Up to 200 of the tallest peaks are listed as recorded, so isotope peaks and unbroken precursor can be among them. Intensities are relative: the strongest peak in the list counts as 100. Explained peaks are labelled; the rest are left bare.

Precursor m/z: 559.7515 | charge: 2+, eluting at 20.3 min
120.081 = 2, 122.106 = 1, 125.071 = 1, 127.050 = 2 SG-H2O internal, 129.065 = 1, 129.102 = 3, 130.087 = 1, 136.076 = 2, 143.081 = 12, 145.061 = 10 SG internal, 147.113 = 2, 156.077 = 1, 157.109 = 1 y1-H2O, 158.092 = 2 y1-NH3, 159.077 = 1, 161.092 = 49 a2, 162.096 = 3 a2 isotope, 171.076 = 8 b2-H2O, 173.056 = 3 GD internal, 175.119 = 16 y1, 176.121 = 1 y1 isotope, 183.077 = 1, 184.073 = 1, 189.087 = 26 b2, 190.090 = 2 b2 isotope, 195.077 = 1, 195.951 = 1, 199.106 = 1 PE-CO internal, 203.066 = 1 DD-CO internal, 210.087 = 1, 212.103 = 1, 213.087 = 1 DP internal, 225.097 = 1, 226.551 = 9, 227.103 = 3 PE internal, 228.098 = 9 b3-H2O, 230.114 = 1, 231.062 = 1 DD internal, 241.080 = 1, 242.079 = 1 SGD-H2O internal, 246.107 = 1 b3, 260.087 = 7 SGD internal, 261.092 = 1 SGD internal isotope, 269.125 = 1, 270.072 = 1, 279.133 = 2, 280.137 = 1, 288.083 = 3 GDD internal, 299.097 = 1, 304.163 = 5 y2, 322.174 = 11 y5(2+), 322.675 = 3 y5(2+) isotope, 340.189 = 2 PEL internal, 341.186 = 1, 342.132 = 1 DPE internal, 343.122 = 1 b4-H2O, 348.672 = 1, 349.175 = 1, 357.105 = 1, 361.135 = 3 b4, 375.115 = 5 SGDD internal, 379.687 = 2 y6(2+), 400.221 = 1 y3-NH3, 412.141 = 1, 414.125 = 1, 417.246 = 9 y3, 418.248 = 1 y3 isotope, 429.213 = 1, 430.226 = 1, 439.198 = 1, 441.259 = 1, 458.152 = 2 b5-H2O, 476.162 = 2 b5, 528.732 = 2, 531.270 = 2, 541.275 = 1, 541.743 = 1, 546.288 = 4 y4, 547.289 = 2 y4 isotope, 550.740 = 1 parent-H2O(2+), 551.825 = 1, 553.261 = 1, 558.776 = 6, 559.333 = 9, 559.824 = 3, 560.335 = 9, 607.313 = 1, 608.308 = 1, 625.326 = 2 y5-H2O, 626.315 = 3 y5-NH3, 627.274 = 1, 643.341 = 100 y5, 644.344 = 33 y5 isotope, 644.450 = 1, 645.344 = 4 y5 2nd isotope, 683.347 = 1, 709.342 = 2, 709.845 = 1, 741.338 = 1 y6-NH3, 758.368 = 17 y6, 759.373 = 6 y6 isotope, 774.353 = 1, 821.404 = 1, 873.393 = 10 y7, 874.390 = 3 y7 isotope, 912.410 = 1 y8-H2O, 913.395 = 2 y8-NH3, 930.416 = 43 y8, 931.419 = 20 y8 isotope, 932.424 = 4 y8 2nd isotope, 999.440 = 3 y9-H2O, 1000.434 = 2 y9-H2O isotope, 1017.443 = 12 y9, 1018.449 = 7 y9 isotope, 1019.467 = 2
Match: TSGDDPELER
Posterior probability: 0.99
Modified residues: none
Molecular formula: C44H71N13O21
Theoretical neutral mass: 1117.4887 Da
Mass error: -0.3 ppm
Bonds covered: 9 of 9
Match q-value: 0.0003
Protein: M42 family peptidase (CBS1_04250, A0ABX5QRI4)
Residues: 225-234
Protein's organism: Fervidobacterium changbaicum
Order not shown by the fragments: none

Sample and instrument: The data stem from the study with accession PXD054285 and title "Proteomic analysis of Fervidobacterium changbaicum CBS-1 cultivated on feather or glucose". Sampled organism(s): Fervidobacterium changbaicum. The proteins had been digested by trypsin. The instrument in this experiment was Orbitrap Exploris 480.